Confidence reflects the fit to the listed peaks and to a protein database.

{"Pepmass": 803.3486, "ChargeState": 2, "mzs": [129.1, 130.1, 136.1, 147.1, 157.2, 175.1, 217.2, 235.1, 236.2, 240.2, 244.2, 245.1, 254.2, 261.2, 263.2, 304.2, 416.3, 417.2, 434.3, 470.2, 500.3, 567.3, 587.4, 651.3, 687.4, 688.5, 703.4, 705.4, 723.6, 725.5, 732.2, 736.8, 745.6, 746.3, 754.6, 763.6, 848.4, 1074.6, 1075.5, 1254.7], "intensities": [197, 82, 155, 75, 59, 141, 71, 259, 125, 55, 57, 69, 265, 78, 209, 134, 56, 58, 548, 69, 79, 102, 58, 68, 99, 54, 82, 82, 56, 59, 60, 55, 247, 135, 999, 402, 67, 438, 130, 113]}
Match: RPPT[+79.9663]PEAQSEEER, 0.99
Formula: C62H101N20O28P; Calculated monoisotopic mass: 1604.6832 Da; Backbone bonds with an ion: 7 of 12; Source protein: PAXIP1-associated glutamate-rich protein 1A (Pagr1a, Q99L02); Position in protein: 134-146
Explained peaks:
| m/z | ion |
|---|---|
| 175.1 | y1 |
| 304.2 | y2 |
| 848.4 | y7 |
| 1074.6 | y9 |
| 725.5 | y12(2+) |
| 254.2 | b2 |
| 587.4 | b10(2+) |
| 157.2 | y1-H2O |
| 416.3 | y3-NH3 |
| 1254.7 | y11-H3PO4 |
| 434.3 | b4-H3PO4 |
| 129.1 | a1 |
| 754.6 | parent-H3PO4(2+) |

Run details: The sample was taken from Mus musculus. Instrument for these spectra: Orbitrap Fusion Lumos. Fragment tolerance: 0.5 m/z.